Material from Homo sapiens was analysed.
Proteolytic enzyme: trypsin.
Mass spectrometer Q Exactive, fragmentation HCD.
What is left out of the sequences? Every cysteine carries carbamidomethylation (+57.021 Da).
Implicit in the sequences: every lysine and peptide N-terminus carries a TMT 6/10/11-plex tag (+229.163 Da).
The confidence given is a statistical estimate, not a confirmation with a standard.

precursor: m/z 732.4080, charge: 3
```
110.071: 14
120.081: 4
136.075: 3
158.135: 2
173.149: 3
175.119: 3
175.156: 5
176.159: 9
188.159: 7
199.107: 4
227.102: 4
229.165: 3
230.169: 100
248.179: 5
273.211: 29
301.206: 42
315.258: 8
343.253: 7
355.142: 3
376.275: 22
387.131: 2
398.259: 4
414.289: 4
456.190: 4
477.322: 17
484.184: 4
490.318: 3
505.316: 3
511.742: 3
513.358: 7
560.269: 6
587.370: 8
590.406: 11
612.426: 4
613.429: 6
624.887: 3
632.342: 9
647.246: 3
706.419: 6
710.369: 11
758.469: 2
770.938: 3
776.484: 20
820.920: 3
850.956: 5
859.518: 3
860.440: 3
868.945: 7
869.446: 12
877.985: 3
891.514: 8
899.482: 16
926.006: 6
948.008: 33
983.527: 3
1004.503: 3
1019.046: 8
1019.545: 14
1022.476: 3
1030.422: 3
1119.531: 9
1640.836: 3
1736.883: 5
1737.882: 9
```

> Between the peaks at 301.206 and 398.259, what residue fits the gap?
The gap equals 97.053 and corresponds to proline (P), which has a residue mass of 97.053.

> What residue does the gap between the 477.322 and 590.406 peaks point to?
The spacing of 113.084 matches leucine or isoleucine (L/I), whose residue mass is 113.084.

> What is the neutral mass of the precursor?
2194.202 Da, i.e. (m/z − 1.00728) × 3.

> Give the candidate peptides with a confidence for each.
APPCEYKDWLTK (prob. 99%)

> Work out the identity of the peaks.
136.075 = immonium Y, 230.169 = whole tag, 273.211 = a1, 301.206 = b1, 355.142 = internal PPC, 376.275 = y1, 387.131 = internal PCE, 398.259 = b2, 477.322 = y2, 484.184 = internal PPCE, 590.406 = y3, 624.887 = y6++, 632.342 = y11+++, 647.246 = internal PPCEY, 706.419 = y7++, 710.369 = b8++, 758.469 = y4-H2O, 770.938 = y8++, 776.484 = y4, 850.956 = y9++, 891.514 = y5, 899.482 = y10++, 948.008 = y11++, 1004.503 = internal PPCEYK, 1022.476 = internal PCEYKD